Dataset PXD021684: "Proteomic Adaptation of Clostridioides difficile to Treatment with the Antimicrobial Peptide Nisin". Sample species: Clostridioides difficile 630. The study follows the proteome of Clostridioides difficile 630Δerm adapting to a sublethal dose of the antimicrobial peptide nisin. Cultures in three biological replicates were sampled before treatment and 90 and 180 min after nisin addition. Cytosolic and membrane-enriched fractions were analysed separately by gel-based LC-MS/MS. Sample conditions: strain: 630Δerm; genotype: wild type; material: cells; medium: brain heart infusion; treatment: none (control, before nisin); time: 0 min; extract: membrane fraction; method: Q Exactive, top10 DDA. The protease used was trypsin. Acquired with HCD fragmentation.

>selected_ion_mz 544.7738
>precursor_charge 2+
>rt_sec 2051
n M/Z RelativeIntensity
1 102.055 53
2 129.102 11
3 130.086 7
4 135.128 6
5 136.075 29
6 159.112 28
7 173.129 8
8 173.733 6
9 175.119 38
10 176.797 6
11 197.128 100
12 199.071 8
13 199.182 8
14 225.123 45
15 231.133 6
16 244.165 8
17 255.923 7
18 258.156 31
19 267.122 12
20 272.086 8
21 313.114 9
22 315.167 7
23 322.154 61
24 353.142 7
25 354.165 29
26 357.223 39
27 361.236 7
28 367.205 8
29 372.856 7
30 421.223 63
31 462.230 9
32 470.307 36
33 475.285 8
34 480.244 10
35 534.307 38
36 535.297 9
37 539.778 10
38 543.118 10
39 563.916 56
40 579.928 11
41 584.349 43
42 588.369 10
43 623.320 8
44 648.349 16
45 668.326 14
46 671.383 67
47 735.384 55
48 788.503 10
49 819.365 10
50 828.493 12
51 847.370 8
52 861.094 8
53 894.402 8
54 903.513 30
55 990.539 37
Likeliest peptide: (-17.03)-QLESNLVM(+15.99)R - confident, 99%
PTMs: cyclisation to pyroglutamate on the N-terminus and oxidation on M8
Theoretical neutral mass: 1087.5332 Da
Precursor mass error: -0.1 ppm
Protein match: Protein translocase subunit SecY (SecY, Q18CH6)
Species: Clostridioides difficile
Ion assignments:
175.119  y1
322.154  y2
421.223  y3
534.307  y4
648.349  y5
735.384  y6
225.123  b2
354.165  b3
668.326  b6
258.156  y2-CH4SO
357.223  y3-CH4SO
470.307  y4-CH4SO
584.349  y5-CH4SO
671.383  y6-CH4SO
197.128  a2
315.167  internal SNL
102.055  Imm-E